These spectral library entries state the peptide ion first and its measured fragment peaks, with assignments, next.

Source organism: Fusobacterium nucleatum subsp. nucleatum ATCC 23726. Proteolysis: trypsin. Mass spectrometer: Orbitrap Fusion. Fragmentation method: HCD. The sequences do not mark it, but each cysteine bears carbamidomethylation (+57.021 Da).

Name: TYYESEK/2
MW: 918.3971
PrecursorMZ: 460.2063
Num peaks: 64
101.070 84
101.108 51 immonium K
102.055 52 immonium E
110.072 174
110.097 37
120.081 198
127.123 37
129.103 941 y1-H2O+
130.086 238 y1-NH3+
136.076 663 immonium Y
147.113 474 y1+
149.439 103
149.465 118
150.217 39
155.117 55
158.093 81
169.063 43
171.112 61
173.091 97
173.125 42
173.429 250
173.467 113
175.119 446
181.097 42
183.074 38
186.088 48
187.107 52
192.102 87
193.099 82
198.124 47
199.110 73
210.133 59
212.106 42
237.125 999 a2+
255.107 66
258.150 97 y2-H2O+
265.119 176 b2+
272.137 210
276.159 75 y2+
286.160 59
293.114 163
295.624 55
299.144 61
304.164 54
310.181 67
358.172 61
363.192 264 y3+
380.149 62 int(YES)
417.229 154
419.208 53
421.208 64
442.231 50
443.233 172
444.219 155
474.226 123 y4-H2O+
492.235 90 y4+
500.246 49
631.328 59
632.346 58
655.301 350 y5+
718.398 105
789.471 95
801.348 57
804.399 117
Reliability: 98%

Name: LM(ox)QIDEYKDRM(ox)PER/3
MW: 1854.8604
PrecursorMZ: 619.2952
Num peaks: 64
169.133 145
173.450 393
175.119 218 y1+
180.102 999
183.150 83
191.119 83
197.129 259 b2-CH4SO+
214.157 78
219.112 75
244.102 119
245.093 73
261.128 249 b2+
276.101 72
352.681 95 y5++
373.207 126
389.185 165 b3+
401.211 77 y3+
484.244 78
523.772 82 y8-CH4SO++
524.279 141
526.916 70
527.253 125
541.295 178
548.262 95
554.323 71
555.770 122 y8++
560.267 140
569.926 74
570.259 96
576.631 239
581.941 69
588.298 278
597.961 216 precursor-CH4SO+++
601.304 98
611.293 87 y9-H2O++
633.314 65
635.348 74
640.347 93
645.810 416 b10-H2O++
669.797 62
677.808 345 y10++
702.353 399 y11-CH4SO++
704.343 101 y5+
725.831 71 y11-NH3++
734.353 416 y11++
739.400 321
749.369 80
757.380 182
757.869 527
766.382 880 y12-CH4SO++
781.371 67
785.358 79
789.375 153 y12-H2O++
789.867 359 y12-NH3++
798.380 618 y12++
803.381 86
807.896 162
808.407 245
830.884 77
839.900 245 y13-CH4SO++
871.895 112 y13++
907.490 169
919.461 92
1020.508 116
Reliability: 99%

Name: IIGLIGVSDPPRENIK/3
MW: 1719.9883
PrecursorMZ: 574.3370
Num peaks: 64
143.118 42 int(IG-CO)
147.113 61 y1+
157.097 52 int(GV)
159.091 28
171.113 87 int(IG)
171.147 33
173.414 85
173.450 321
175.119 52
197.164 22
199.181 525 a2+
225.161 34
227.177 159 b2+
228.135 36 int(NI)
239.175 27
272.138 42
284.199 322 b3+
302.132 26
327.202 35
341.221 103 int(GLIG)
359.162 49
369.288 85 a4+
397.282 55 b4+
412.296 61
417.221 35
418.745 31
427.251 416 y7++
440.288 63
472.244 70
528.282 36 y9++
534.698 27
543.205 28
550.721 41
559.228 76
564.219 41
564.716 55
566.270 23
578.321 25
594.303 34 int(PPREN)
606.327 116 y11++
606.831 121 y11++ M+1
607.320 33
642.337 22
662.872 80 y12++
679.375 28
680.390 24
707.391 45 int(PPRENI)
725.399 68
746.470 43
747.461 25
747.921 66 y14++
756.437 67 y6+
835.487 43 y7-H2O+
836.468 82 y7-NH3+
837.449 37
853.495 999 y7+
952.442 27
968.497 24
1037.502 26
1055.553 116 y9+
1065.531 30
1154.653 27
1211.641 119 y11+
1213.633 30
Reliability: 99%

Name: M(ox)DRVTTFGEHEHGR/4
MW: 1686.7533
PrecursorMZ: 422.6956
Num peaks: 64
147.112 108
158.092 85 y1-NH3+
164.093 125
173.446 349
175.118 215 y1+
178.090 127
185.100 110 y3++
187.108 219
191.118 75
199.611 90
213.627 270
215.109 99
221.129 243
232.140 398 y2+
237.121 160
240.622 110 y4-H2O++
245.626 105
249.101 173 int(EH-H2O)
255.109 83
264.146 79
267.110 307 int(EH)
269.144 135
278.147 78
300.145 117
306.123 79 int(GEH-H2O)
318.155 825 y5++
324.129 148 int(GEH)
327.144 163
352.174 131 y3-NH3+
355.171 103 b3-CH4SO+
369.201 999 y3+
373.670 157 y6-H2O++
382.679 81 y6++
393.670 91
402.183 132 y7-H2O++
411.187 760 y7++
419.176 217 b3+
426.220 115
443.209 84
454.238 128
475.724 79 y8-H2O++
476.231 111
480.229 120 y4-H2O+
481.224 96 y4-NH3+
484.723 436 y8++
490.238 128
498.245 967 y4+
509.249 110
517.909 95
518.242 207 b4+
527.263 115
535.245 151 y9++
537.276 107
559.314 79
601.281 121 b5-H2O+
619.289 98 b5+
620.281 81
630.364 172
635.308 451 y5+
656.336 87 b6-CH4SO+
713.338 92
764.356 98 y6+
821.368 419 y7+
968.447 80 y8+
Reliability: 99%

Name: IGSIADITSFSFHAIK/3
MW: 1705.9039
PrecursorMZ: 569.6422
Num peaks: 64
143.118 201 a2+
147.112 276 y1+
155.118 105
171.113 451 b2+
173.128 536 int(SI-CO)
173.426 366
201.123 524 int(SI)
207.112 130 int(SF-CO)
209.103 106 int(HA)
212.141 105
215.139 89 int(IT)
229.120 111 int(DI)
230.151 84 a3+
235.109 99 int(SF)
240.135 507 b3-H2O+
244.165 129
258.146 522 b3+
260.198 83 y2+
272.163 113 int(SIA)
300.156 309 int(IAD)
310.167 93
325.224 100
329.184 136 int(GSIA)
330.175 80
331.235 148 y3+
343.237 99
356.171 86 int(FHA)
369.181 124
372.169 96 int(SFH)
387.189 168 int(SIAD)
399.193 94
401.203 85 int(ADIT)
426.202 203
443.210 186
444.211 265
468.292 350 y4+
469.279 115
511.292 89
519.266 128 y9++
522.273 109
539.286 188 b6-H2O+
556.288 77
557.292 216 b6+
578.280 76
590.276 149
615.363 165 y5+
619.322 354
677.307 227
679.320 80
702.399 522 y6+
703.386 260
707.319 118
778.356 245
790.397 112
849.464 404 y7+
891.433 211
936.494 806 y8+
1006.456 121
1007.473 89
1037.542 999 y9+
1077.487 77
1150.626 266 y10+
1265.646 319 y11+
1336.686 271 y12+
Reliability: 99%

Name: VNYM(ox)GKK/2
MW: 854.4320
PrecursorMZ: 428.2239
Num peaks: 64
112.087 81
126.056 54
127.086 67
129.103 544 y1-H2O+
130.086 126 y1-NH3+
136.076 307 immonium Y
147.113 224 y1+
158.093 96
169.098 301
173.433 162
175.119 999
186.124 474 a2+
197.093 221 b2-NH3+
214.119 321 b2+
227.075 122
227.140 181
227.572 66
230.082 163
232.141 104
233.093 49
247.109 58
248.087 164
248.583 90
250.119 99
255.136 261
257.092 267
269.162 110
275.211 139 y2+
276.097 55
278.116 106
291.603 86
297.088 50
300.132 176
303.180 279
306.095 82
311.109 74
313.155 101 y5-NH3++
314.605 144
321.672 51 y5++
332.231 332 y3+
333.161 120 int(M(ox)GK)
346.686 50
348.082 81
359.028 87
361.150 86
368.195 73
377.183 55 b3+
378.692 62 y6++
412.221 233
415.268 236 y4-CH4SO+
418.203 125
425.152 89 int(NYM(ox))
432.228 59
475.228 146
479.264 191 y4+
578.332 547 y5-CH4SO+
642.331 359 y5+
652.315 55
675.350 253
692.375 756 y6-CH4SO+
703.346 146
739.347 121 y6-NH3+
756.374 438 y6+
767.343 99
Reliability: 99%